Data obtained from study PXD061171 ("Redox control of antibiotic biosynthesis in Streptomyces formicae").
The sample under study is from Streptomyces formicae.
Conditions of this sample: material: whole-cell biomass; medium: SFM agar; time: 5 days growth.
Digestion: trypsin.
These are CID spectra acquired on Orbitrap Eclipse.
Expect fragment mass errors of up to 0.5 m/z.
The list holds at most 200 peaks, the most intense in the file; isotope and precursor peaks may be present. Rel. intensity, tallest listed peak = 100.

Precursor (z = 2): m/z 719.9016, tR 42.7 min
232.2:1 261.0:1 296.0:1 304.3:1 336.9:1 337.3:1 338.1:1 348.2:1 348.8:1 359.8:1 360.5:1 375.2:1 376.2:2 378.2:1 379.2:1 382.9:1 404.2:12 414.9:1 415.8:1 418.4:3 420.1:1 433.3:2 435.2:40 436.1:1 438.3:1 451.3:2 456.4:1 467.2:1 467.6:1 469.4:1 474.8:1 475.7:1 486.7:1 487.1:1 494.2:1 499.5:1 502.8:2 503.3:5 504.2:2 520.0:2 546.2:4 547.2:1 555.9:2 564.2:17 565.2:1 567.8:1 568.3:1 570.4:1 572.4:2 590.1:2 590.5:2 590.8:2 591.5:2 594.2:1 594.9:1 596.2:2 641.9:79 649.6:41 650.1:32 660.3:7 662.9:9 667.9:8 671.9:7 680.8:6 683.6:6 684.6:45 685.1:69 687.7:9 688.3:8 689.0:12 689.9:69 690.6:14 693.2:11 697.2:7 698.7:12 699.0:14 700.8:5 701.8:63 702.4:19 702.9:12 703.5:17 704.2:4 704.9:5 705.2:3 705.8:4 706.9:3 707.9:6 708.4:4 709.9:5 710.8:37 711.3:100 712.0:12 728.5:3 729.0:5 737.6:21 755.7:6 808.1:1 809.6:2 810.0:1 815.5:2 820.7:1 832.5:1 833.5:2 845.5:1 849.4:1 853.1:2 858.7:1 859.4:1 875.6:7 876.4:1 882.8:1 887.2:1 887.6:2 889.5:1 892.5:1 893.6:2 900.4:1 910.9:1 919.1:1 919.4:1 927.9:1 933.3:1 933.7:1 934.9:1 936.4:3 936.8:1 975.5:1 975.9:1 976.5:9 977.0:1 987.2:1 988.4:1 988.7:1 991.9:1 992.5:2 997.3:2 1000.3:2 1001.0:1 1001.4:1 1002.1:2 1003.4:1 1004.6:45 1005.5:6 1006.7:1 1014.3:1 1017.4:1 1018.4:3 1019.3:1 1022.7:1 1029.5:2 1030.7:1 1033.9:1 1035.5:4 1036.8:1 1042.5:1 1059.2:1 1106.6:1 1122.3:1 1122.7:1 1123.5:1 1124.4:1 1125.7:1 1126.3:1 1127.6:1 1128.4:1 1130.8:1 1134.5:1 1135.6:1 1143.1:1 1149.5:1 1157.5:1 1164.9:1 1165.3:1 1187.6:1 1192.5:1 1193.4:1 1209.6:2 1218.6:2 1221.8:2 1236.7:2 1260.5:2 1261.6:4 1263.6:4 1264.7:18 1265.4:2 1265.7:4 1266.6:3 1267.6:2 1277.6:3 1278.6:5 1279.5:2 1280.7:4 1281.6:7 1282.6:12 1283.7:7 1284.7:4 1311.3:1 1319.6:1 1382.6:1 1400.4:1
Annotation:
376.2: a1
404.2: b1
435.2: y3
436.1: y3 M+1
503.3: b2
504.2: b2 M+1
546.2: y4-18
547.2: y4-18 M+1
564.2: y4
565.2: y4 M+1
590.5: b3
702.4: y5-18 or b4-17
710.8: p-18^2+
875.6: b5
876.4: b5 M+1
936.4: y7
976.5: a6
1004.6: b6
1005.5: b6 M+1
1018.4: y8-17
1019.3: y8-17 M+1
1035.5: y8
1236.7: a8
1264.7: b8
Call: [+304.2071]-VVSEREPYR (confidence 98%)
Mods: a TMTpro tag on the N-terminus
Elemental formula: C57[13C]7H104N16[15N]2O19
Monoisotopic mass: 1437.7901 Da
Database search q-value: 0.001
Species: Streptomyces formicae
Measured neutral mass: 1437.789 Da
Residues the ladder does not order: E4-R5, P7-Y8